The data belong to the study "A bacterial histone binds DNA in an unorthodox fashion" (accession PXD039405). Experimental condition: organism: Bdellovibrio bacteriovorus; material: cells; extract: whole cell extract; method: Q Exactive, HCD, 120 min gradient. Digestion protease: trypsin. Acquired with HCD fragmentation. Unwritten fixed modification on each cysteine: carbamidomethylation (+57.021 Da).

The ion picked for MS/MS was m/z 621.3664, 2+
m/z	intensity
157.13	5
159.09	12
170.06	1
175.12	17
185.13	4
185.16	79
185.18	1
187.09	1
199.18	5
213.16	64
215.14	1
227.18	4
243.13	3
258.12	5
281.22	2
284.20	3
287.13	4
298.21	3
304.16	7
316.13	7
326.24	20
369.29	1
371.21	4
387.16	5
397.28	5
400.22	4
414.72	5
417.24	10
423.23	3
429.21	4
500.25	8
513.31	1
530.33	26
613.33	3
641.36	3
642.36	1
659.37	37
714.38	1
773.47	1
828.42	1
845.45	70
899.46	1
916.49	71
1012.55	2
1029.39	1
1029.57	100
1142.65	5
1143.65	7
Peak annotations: 175.12 y1 +R, 304.16 y2 +E, 417.24 y3 +I, 530.33 y4 +I, 659.37 y5 +E, 845.45 y6 +W, 423.23 y6^2, 916.49 y7 +A, 1029.57 y8 +L, 1142.65 y9 +I, 213.16 b2 +VI, 326.24 b3 +L, 397.28 b4 +A, 287.13 y2-NH3, 400.22 y3-NH3, 513.31 y4-NH3, 641.36 y5-H2O, 828.42 y6-NH3, 414.72 y6-NH3^2, 899.46 y7-NH3, 1012.55 y8-NH3, 185.16 a2, 369.29 a4, 157.13 int(LA-CO), 185.13 int(LA), 199.18 int(IL-CO), 215.14 int(EI-CO), 227.18 int(IL), 243.13 int(EI), 258.12 int(AW), 298.21 int(ILA), 316.13 int(WE), 371.21 int(LAW), 387.16 int(AWE), 429.21 int(WEI), 500.25 int(LAWE), 159.09 Imm-W, 1143.65 y9 isotope
Candidates, best first:
#1 VILAWEIIER (confident)
PTMs: none; Elemental formula: C59H96N14O15; Precursor mass error: +0.2 ppm; Matched intensity: 97%; Source protein: FHA domain-containing protein (B9G79_14330, A0A1Z3NAZ7); Position in protein: 645-654; Protein's organism: Bdellovibrio bacteriovorus; Residues the ladder does not order: none